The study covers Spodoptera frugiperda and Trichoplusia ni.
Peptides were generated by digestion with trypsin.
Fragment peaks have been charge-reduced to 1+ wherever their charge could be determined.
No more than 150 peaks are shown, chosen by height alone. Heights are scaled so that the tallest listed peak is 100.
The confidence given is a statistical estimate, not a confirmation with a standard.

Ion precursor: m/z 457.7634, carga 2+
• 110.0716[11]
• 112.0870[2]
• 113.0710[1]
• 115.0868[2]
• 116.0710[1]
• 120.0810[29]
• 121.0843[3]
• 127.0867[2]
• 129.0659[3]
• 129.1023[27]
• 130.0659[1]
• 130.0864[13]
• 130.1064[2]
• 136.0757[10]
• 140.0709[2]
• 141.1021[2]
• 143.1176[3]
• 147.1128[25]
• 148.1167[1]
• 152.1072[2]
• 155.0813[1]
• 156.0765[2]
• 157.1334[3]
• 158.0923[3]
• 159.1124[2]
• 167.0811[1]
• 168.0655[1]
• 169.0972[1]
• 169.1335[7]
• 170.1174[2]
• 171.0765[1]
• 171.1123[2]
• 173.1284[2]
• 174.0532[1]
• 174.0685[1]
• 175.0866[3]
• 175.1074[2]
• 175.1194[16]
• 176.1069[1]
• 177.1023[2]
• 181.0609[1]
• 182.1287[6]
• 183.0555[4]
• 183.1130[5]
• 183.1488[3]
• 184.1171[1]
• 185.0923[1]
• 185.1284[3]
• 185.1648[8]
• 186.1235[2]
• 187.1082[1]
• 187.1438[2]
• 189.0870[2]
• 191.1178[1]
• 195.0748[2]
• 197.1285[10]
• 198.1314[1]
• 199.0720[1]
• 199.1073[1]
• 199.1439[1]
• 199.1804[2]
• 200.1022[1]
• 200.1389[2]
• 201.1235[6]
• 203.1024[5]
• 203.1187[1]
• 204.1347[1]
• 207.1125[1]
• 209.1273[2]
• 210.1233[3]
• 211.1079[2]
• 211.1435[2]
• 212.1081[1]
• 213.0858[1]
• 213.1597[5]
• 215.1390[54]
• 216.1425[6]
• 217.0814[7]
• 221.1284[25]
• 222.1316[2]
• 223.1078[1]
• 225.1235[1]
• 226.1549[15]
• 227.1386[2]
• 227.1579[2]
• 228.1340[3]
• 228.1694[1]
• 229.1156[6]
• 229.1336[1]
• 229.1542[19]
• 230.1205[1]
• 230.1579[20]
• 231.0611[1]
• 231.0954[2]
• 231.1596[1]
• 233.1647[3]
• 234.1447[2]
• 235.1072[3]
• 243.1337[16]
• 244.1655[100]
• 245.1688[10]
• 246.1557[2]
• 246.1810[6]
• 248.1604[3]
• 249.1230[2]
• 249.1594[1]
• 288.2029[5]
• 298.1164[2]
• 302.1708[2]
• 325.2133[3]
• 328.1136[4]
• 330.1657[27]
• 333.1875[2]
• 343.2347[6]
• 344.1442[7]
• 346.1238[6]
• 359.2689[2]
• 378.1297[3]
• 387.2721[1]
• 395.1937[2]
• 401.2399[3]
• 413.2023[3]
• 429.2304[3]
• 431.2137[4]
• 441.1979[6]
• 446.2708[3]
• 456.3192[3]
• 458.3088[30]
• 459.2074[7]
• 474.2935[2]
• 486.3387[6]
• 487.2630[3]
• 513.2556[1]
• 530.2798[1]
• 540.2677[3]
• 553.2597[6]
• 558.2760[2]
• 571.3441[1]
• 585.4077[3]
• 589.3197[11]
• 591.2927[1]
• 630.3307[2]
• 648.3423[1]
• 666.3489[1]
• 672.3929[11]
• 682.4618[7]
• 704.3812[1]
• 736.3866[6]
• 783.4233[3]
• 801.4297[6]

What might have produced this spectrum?
  LETDLVPK - 0.95

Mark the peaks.
129.1023 = y1-18 | 130.0864 = y1-17 | 130.1064 = y1-18 13C | 147.1128 = y1 | 148.1167 = y1 13C | 215.1390 = a2 | 216.1425 = a2 13C | 225.1235 = b2-18 | 226.1549 = y2-18 | 227.1386 = y2-17 | 227.1579 = y2-18 13C | 243.1337 = b2 | 244.1655 = y2 | 245.1688 = y2 13C | 328.1136 = internal ETD-18 | 330.1657 = internal TDL | 343.2347 = y3 | 346.1238 = internal ETD | 441.1979 = b4-18 | 459.2074 = internal ETDL | 571.3441 = y5 | 672.3929 = y6 | 783.4233 = y7-18 | 801.4297 = y7

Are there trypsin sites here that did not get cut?
No.